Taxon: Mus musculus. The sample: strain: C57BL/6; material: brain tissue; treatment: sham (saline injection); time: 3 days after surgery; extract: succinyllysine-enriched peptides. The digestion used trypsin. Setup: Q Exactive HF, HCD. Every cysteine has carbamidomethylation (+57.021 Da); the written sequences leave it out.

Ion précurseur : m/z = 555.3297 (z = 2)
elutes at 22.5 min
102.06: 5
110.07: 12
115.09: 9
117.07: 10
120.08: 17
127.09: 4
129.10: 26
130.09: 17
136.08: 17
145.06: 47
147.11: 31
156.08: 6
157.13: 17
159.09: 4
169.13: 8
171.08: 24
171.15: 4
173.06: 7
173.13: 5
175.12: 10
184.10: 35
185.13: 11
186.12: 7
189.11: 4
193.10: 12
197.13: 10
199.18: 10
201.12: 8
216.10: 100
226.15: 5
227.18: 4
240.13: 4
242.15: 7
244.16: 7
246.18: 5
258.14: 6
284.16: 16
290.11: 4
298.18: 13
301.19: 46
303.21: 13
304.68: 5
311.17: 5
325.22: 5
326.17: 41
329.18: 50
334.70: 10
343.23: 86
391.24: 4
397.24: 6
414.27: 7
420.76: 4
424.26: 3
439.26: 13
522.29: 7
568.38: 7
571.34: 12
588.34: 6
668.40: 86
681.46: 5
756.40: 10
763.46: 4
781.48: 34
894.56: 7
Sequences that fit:
- SGAILPK(succ)PVK, firm, 99%
Elemental formula: C51H88N12O15 | Calculated mass: 1108.6492 Da | Error: -3.9 ppm | Matched intensity: 71% | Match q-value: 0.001 | Species: Mus musculus
Ions assigned: a2 117.07, y1-H2O 129.10, y1-NH3 130.09, b2 145.06, y1 147.11, internal-AI-CO 157.13, internal-PV-CO 169.13, internal-AI 185.13, internal-PV 197.13, internal-IL-CO 199.18, b3 216.10, internal-IL 227.18, internal-GAI 242.15, y2 246.18, internal-PK(succ)-CO 298.18, a4 301.19, b4-H2O 311.17, y3-H2O 325.22, internal-PK(succ) 326.17, b4 329.18, y5++ 334.70, y3 343.23, y6++ 391.24, b5-H2O 424.26, internal-LPK(succ) 439.26, internal-PK(succ)PV 522.29, y4 571.34, y5 668.40, y6 781.48, y7 894.56